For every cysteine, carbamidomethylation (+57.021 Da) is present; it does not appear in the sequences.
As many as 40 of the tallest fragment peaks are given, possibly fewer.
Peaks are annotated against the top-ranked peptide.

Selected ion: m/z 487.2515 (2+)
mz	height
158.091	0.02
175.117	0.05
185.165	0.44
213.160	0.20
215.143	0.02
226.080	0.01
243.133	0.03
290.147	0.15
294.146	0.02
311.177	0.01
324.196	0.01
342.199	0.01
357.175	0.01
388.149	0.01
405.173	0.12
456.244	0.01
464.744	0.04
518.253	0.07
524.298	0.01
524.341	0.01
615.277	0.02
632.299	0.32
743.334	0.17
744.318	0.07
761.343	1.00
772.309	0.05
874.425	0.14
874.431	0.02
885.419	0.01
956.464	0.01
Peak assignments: 175.117 = y1 | 290.147 = y2 | 405.173 = y3 | 518.253 = y4 | 632.299 = y5 | 761.343 = y6 | 874.425 = y7 | 213.160 = b2 | 342.199 = b3 | 456.244 = b4 | 158.091 = y1-NH3 | 388.149 = y3-NH3 | 615.277 = y5-NH3 | 743.334 = y6-H2O | 744.318 = y6-NH3 | 324.196 = b3-H2O | 185.165 = a2 | 243.133 = int. IE | 357.175 = int. IEN
Interpretation: VIENIDDR (very strong, 99%)
Modifications: none; Molecular formula: C40H68N12O16; Monoisotopic mass: 972.4876 Da; Precursor mass error: +0.8 ppm; Protein's organism: Cicer arietinum; Measured neutral mass: 972.488 Da; Residues whose order the peaks leave open: none

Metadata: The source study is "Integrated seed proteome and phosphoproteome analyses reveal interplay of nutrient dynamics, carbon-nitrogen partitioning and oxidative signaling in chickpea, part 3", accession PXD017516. Sample: Cicer arietinum. Protease for the digest: trypsin. Mass spectrometer: TripleTOF 6600.